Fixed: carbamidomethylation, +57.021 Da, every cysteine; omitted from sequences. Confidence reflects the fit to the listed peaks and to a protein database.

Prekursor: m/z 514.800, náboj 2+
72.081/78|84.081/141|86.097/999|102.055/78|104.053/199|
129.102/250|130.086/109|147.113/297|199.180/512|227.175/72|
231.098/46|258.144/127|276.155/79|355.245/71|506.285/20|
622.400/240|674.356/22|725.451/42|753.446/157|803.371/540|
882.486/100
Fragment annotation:
y1: 147.113
y2: 276.155
y6: 674.356
b3: 355.245
b6: 622.400
b7: 753.446
b8: 882.486
y1-H2O: 129.102
y1-NH3: 130.086
y2-H2O: 258.144
a7: 725.451
prec-NH3²⁺: 506.285
Imm-V: 72.081
Imm-K-NH3: 84.081
Imm-L/I: 86.097
Imm-E: 102.055
Imm-M: 104.053
Likeliest peptide: RVVPGLMEK
Reliability: confident, 99%
Other candidates: nothing close
PTMs: none
Elemental formula: C45H81N13O12S
Calculated mass: 1027.5848 Da
Bond coverage: 4 of 8
Protein's organism: Pseudomonas putida
Precursor neutral mass: 1027.585 Da
Order not fixed by the main ion series: R1-V3, P4-L6

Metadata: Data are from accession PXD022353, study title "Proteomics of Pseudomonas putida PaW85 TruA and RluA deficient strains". Organism: Pseudomonas putida KT2440. Enzyme used for proteolysis: trypsin. Data were collected on LTQ Orbitrap XL.